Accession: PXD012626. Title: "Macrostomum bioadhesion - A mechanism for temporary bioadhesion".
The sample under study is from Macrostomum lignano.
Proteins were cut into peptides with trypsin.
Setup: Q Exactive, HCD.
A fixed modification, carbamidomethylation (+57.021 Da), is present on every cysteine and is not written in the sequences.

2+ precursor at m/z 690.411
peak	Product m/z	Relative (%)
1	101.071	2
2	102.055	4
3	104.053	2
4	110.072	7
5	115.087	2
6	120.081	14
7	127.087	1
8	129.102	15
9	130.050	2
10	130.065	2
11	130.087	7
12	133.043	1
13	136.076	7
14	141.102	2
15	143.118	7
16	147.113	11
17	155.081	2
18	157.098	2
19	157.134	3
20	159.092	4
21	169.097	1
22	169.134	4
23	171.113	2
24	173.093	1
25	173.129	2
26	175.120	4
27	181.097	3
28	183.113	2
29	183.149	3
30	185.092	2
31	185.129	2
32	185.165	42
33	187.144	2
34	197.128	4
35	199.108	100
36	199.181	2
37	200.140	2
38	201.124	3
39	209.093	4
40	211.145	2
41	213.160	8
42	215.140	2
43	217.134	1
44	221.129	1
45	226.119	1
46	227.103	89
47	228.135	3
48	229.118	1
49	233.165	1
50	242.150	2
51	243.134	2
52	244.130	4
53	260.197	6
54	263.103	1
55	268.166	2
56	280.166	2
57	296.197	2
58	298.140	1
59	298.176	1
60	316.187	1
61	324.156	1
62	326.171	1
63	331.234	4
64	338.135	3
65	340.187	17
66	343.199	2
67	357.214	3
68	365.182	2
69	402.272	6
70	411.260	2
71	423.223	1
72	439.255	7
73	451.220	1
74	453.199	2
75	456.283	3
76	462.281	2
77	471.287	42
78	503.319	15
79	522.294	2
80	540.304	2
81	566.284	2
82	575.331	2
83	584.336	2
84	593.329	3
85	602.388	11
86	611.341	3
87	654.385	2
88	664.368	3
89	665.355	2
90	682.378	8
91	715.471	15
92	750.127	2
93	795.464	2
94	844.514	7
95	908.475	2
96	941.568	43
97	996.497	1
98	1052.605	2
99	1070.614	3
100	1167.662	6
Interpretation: LVPEPELVTAALK [99%]
Molecular formula: C64H110N14O19; Intensity explained: 46%; Backbone bonds with an ion: 11 of 12; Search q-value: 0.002; Precursor neutral mass: 1378.807 Da; Specificity: one end was not made by the enzyme; Stretches of unproven order: L1-V2
Peaks accounted for: 147.113 (y1) | 260.197 (y2) | 331.234 (y3) | 402.272 (y4) | 503.319 (y5) | 602.388 (y6) | 715.471 (y7) | 844.514 (y8) | 941.568 (y9) | 471.287 (y9++) | 1070.614 (y10) | 1167.662 (y11) | 584.336 (y11++) | 213.160 (b2) | 439.255 (b4) | 665.355 (b6) | 129.102 (y1-H2O) | 130.087 (y1-NH3) | 462.281 (y9-H2O++) | 1052.605 (y10-H2O) | 575.331 (y11-H2O++) | 185.165 (a2) | 411.260 (a4) | 226.119 (TAA-H2O internal) | 244.130 (TAA internal) | 324.156 (PEP internal) | 326.171 (VPE internal) | 340.187 (PEL internal) | 343.199 (VTAA internal) | 357.214 (TAAL internal) | 423.223 (VPEP internal) | 453.199 (PEPE internal) | 540.304 (PELVT internal) | 566.284 (PEPEL internal) | 611.341 (PELVTA internal) | 102.055 (immonium E)